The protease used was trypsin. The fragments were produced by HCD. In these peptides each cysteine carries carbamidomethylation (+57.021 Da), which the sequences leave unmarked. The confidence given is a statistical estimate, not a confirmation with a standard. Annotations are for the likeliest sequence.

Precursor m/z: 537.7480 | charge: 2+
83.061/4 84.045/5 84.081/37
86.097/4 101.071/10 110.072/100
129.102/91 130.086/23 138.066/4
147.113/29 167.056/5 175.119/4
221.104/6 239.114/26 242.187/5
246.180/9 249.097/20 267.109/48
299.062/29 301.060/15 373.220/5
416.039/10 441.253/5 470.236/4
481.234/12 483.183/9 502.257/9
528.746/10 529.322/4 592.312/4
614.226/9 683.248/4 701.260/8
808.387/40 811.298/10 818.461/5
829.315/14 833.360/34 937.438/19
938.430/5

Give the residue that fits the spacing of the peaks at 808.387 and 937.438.
They sit 129.051 apart, and that matches glutamate (E) (residue mass 129.043).

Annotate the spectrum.
147.113,y1 +K
246.180,y2 +V
592.312,y5 +MSQ
808.387,y7 +SE
937.438,y8 +E
267.109,b2 +HE
483.183,b4 +SE
614.226,b5 +M
701.260,b6 +S
829.315,b7 +Q
129.102,y1-H2O
130.086,y1-NH3
249.097,b2-H2O
683.248,b6-H2O
811.298,b7-H2O
239.114,a2
528.746,p-H2O(2+)
84.045,imm(E-H2O)
84.081,imm(K-NH3)
101.071,imm(Q)
110.072,imm(H)

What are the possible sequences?
HESEMSQVK
Conf.: secure
Other possibilities: none

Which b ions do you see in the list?
b2, b4, b5, b6 and b7.